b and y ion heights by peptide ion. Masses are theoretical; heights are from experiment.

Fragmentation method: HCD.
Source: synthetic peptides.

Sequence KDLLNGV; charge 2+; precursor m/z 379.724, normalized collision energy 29
<mz>118.086</mz><i>71</i> y1
<mz>175.108</mz><i>72</i> y2
<mz>244.129</mz><i>57</i> b2
<mz>289.151</mz><i>7</i> y3
<mz>292.674</mz><i>4</i> b5 2+
<mz>321.184</mz><i>9</i> b6 2+
<mz>357.213</mz><i>100</i> b3
<mz>470.297</mz><i>93</i> b4
<mz>584.340</mz><i>10</i> b5
<mz>641.362</mz><i>25</i> b6

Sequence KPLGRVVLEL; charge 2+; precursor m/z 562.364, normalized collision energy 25
<mz>132.102</mz><i>14</i> y1
<mz>226.155</mz><i>12</i> b2
<mz>261.145</mz><i>5</i> y2
<mz>339.239</mz><i>5</i> b3
<mz>374.229</mz><i>6</i> y3
<mz>375.753</mz><i>7</i> b7 2+
<mz>432.295</mz><i>27</i> b8 2+
<mz>496.816</mz><i>97</i> b9 2+
<mz>498.316</mz><i>71</i> y9 2+
<mz>552.362</mz><i>1</i> b5
<mz>651.430</mz><i>3</i> b6
<mz>750.498</mz><i>12</i> b7
<mz>785.488</mz><i>13</i> y7
<mz>863.583</mz><i>17</i> b8
<mz>898.572</mz><i>29</i> y8
<mz>995.625</mz><i>100</i> y9

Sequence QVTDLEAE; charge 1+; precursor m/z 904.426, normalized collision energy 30
<mz>219.098</mz><i>37</i> y2
<mz>228.134</mz><i>95</i> b2
<mz>329.182</mz><i>58</i> b3
<mz>444.209</mz><i>100</i> b4
<mz>557.293</mz><i>74</i> b5
<mz>686.336</mz><i>79</i> b6

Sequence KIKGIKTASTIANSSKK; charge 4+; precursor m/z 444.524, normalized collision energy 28
<mz>147.113</mz><i>11</i> y1
<mz>225.140</mz><i>5</i> y4 2+
<mz>242.186</mz><i>5</i> b2
<mz>275.208</mz><i>5</i> y2
<mz>282.161</mz><i>11</i> y5 2+
<mz>317.680</mz><i>24</i> y6 2+
<mz>334.745</mz><i>7</i> b6 2+
<mz>343.554</mz><i>2</i> b10 3+
<mz>362.240</mz><i>11</i> y3
<mz>370.281</mz><i>3</i> b3
<mz>374.222</mz><i>7</i> y7 2+
<mz>385.268</mz><i>3</i> b7 2+
<mz>412.570</mz><i>2</i> y12 3+
<mz>420.787</mz><i>5</i> b8 2+
<mz>424.745</mz><i>3</i> y8 2+
<mz>427.303</mz><i>3</i> b4
<mz>449.272</mz><i>32</i> y4
<mz>464.303</mz><i>7</i> b9 2+
<mz>468.261</mz><i>9</i> y9 2+
<mz>469.272</mz><i>3</i> y14 3+
<mz>503.780</mz><i>5</i> y10 2+
<mz>511.970</mz><i>6</i> y15 3+
<mz>514.827</mz><i>100</i> b10 2+
<mz>540.387</mz><i>13</i> b5
<mz>549.665</mz><i>10</i> y16 3+
<mz>554.304</mz><i>9</i> y11 2+
<mz>563.315</mz><i>52</i> y5
<mz>571.369</mz><i>33</i> b11 2+
<mz>606.887</mz><i>9</i> b12 2+
<mz>634.352</mz><i>56</i> y6
<mz>663.909</mz><i>3</i> b13 2+
<mz>668.482</mz><i>3</i> b6
<mz>703.404</mz><i>2</i> y14 2+
<mz>747.436</mz><i>4</i> y7
<mz>848.484</mz><i>1</i> y8
<mz>935.516</mz><i>2</i> y9